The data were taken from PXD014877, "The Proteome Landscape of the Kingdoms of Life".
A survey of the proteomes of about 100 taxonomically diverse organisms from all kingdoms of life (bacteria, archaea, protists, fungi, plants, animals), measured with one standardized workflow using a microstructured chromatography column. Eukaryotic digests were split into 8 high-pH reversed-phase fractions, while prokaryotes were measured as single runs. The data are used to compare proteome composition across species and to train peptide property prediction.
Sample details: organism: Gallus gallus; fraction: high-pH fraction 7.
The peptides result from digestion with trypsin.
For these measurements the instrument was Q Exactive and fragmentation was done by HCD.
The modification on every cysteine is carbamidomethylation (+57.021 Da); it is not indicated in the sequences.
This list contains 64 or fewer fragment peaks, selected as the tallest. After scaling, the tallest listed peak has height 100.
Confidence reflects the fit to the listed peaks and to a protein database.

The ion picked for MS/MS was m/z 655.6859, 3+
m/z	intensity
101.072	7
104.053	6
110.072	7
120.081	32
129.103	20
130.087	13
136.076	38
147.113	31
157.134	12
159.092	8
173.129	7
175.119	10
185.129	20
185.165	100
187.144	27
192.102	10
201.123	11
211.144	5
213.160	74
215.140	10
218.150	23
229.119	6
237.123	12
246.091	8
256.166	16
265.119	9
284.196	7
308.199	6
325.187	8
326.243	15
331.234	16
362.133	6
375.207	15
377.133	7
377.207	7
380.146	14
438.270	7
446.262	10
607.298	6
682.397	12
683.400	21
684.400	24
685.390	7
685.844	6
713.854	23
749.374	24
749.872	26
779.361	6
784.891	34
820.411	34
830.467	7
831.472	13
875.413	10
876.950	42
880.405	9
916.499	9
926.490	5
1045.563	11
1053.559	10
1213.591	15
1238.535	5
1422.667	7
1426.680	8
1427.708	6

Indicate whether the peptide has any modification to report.
No modifications to list.

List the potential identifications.
  IVLAAAGGVCHDELLDLAK (confidence 99%)

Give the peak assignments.
| m/z | ion |
|---|---|
| 110.072 | H immonium |
| 129.103 | y_1-H2O |
| 130.087 | y_1-NH3 |
| 147.113 | y_1 |
| 157.134 | LA-CO internal |
| 185.129 | LA internal |
| 185.165 | a_2 |
| 201.123 | y_2-NH3 |
| 213.160 | b_2 |
| 218.150 | y_2 |
| 229.119 | LD internal |
| 256.166 | LAA internal |
| 284.196 | VLA internal |
| 326.243 | b_3 |
| 331.234 | y_3 |
| 446.262 | y_4 |
| 607.298 | y_10²⁺ |
| 713.854 | y_13²⁺ |
| 749.374 | y_14²⁺ |
| 749.872 | y_14²⁺ isotope |
| 784.891 | y_15²⁺ |
| 820.411 | y_16²⁺ |
| 876.950 | y_17²⁺ |
| 916.499 | y_8 |
| 926.490 | y_18²⁺ |
| 1053.559 | y_9 |
| 1213.591 | y_10 |

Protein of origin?
Mitochondrial-processing peptidase subunit beta (PMPCB, A0A8V0XXZ6, Gallus gallus), residues 236 to 254.

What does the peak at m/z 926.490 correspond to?
The peak at m/z 926.490 is y_18²⁺: the last 18 residues (VLAAAGGVCHDELLDLAK), charge 2+.